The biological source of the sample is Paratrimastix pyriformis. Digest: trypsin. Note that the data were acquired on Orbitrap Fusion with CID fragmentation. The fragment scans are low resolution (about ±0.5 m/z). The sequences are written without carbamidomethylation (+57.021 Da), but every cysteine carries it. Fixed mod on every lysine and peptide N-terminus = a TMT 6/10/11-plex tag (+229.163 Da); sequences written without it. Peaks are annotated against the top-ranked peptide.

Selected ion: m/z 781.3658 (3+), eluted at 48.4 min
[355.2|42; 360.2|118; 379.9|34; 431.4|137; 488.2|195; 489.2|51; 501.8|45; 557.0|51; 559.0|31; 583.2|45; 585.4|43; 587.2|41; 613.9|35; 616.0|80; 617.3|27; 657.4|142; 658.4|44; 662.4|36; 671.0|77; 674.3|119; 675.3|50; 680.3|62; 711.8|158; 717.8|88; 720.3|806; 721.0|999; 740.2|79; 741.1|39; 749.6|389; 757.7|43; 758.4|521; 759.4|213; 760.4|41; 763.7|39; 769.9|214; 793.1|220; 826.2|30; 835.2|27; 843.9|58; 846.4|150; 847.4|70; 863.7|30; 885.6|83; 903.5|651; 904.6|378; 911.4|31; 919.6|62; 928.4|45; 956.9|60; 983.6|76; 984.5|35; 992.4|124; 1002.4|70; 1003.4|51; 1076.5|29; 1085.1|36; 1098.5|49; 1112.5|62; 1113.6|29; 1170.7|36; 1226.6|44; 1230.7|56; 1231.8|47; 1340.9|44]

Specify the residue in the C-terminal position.
Arginine [R].

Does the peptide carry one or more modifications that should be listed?
Modifications to report: none.

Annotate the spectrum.
360.2 -> y3 +GQR; 488.2 -> y5 +GA; 617.3 -> y6 +E; 674.3 -> y7 +G; 846.4 -> y9 +GD; 903.5 -> y10 +G; 1002.4 -> y11 +V; 501.8 -> y11(2+); 559.0 -> y12(2+) +N; 587.2 -> y13(2+) +G; 1230.7 -> y14 +G; 616.0 -> y14(2+); 680.3 -> y15(2+) +E; 793.1 -> y17(2+) +PQ; 657.4 -> b4; 758.4 -> b5 +T; 983.6 -> b7 +PQ; 1112.5 -> b8 +E; 1226.6 -> b10 +GG; 671.0 -> b11(2+) +N; 720.3 -> b12(2+) +V; 992.4 -> b19(2+); 431.4 -> y4 or b2; 711.8 -> b12-18(2+) or b12-17(2+); 489.2 -> y5 iso1; 658.4 -> b4 iso1; 675.3 -> y7 iso1; 759.4 -> b5 iso1; 847.4 -> y9 iso1; 904.6 -> y10 iso1; 1003.4 -> y11 iso1; 1113.6 -> b8 iso1; 1231.8 -> y14 iso1

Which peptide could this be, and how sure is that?
SNPETPQEGGNVGGDGEGAGQR
Posterior probability: 99%

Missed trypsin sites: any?
Zero.

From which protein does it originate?
Hypoxia up-regulated protein 1 (PAPYR_1674, A0ABQ8UYX5), residues 1057 to 1078.